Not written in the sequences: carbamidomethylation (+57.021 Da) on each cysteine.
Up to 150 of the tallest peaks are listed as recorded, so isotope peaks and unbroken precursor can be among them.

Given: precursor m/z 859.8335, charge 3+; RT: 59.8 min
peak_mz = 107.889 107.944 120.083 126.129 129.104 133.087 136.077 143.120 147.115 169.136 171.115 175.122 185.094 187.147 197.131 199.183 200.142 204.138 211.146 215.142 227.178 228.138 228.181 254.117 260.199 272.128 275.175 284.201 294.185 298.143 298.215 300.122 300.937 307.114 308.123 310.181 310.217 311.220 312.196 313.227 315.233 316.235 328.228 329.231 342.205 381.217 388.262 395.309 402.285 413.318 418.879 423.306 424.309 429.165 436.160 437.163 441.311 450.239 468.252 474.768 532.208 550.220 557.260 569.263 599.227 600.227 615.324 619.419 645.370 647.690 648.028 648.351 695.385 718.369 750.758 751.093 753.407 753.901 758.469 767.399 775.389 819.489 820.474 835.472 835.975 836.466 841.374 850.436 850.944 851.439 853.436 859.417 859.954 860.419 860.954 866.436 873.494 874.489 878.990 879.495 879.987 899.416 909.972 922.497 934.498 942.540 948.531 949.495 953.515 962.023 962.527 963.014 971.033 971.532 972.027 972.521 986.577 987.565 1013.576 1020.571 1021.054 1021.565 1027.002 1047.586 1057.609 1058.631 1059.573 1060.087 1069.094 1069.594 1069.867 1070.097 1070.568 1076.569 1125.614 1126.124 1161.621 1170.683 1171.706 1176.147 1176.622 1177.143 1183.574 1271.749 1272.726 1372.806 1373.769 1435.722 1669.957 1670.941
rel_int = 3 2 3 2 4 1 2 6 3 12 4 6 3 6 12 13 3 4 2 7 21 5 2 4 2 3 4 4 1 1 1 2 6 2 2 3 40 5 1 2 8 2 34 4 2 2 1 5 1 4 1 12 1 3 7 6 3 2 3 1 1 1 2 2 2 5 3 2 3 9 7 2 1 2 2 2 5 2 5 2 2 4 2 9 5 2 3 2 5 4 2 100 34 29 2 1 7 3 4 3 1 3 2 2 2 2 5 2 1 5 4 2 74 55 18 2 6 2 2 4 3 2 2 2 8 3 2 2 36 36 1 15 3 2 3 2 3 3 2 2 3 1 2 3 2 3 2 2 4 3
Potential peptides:
* ILTLPVPSSPAETTLALDINEVKR (99%)
PTMs: none | Calculated mass: 2576.4425 Da | Precursor mass error: +14.0 ppm | Protein: Protein translocase subunit SecA (secA, A0A2X0Q177) | Protein's organism: Brochothrix thermosphacta | Precursor neutral mass: 2576.479 Da
Ions assigned: 971.033 [y18++]; 971.532 [y18++ 13C]; 310.217 [b3-H2O]; 1069.594 [y20++ 13C]; 1069.094 [y20++]; 328.228 [b3]; 227.178 [b2]; 972.027 [y18++ 13C2]; 1070.097 [y20++ 13C2]; 199.183 [a2]; 197.131 [internal-PV]; 169.136 [internal-PV-CO]; 423.306 [b4-H2O]; 835.472 [y15++]; 1057.609 [y9]; 873.494 [y7]; 215.142 [internal-LT]; 187.147 [internal-LT-CO]; 986.577 [y8]; 175.122 [y1]; 835.975 [y15++ 13C]; 962.023 [y18-H2O++]; 758.469 [y6]; 228.138 [internal-IN]; 311.220 [b3-H2O 13C]; 413.318 [a4]; 962.527 [y18-H2O++ 13C]; 254.117 [internal-PSS-H2O]; 1669.957 [y15]; 1020.571 [y19++]; 329.231 [b3 13C]; 878.990 [y16++]; 1271.749 [y11]; 468.252 [internal-PVPSS]; 1058.631 [b11-H2O]; 272.128 [internal-PSS]; 879.495 [y16++ 13C]; 1372.806 [y12]; 441.311 [b4]; 185.094 [internal-PS]; 645.370 [y5]; 1170.683 [y10]; 200.142 [internal-IN-CO]; 1125.614 [y21++]; 342.205 [internal-LDI]; 569.263 [internal-PSSPAE]; 1126.124 [y21++ 13C]; 381.217 [internal-PVPS]; 619.419 [b6-H2O]; 211.146 [internal-LP]; 922.497 [y17++]; 972.521 [y18++ 13C3]; 750.758 [y21+++]; 228.181 [b2 13C]; 751.093 [y21+++ 13C]; 1176.147 [y22++]; 402.285 [y3]; 298.143 [internal-PAE]; 312.196 [internal-TLP]; 298.215 [internal-LAL]; 424.309 [b4-H2O 13C]; 294.185 [internal-PVP]

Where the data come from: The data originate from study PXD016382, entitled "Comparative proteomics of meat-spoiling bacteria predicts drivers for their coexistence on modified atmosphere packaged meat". Recorded for this sample: material: bacterial cells; medium: meat simulation medium; time: exponential growth phase. The sample was digested using trypsin. Run on Q Exactive HF-X, fragmented with HCD.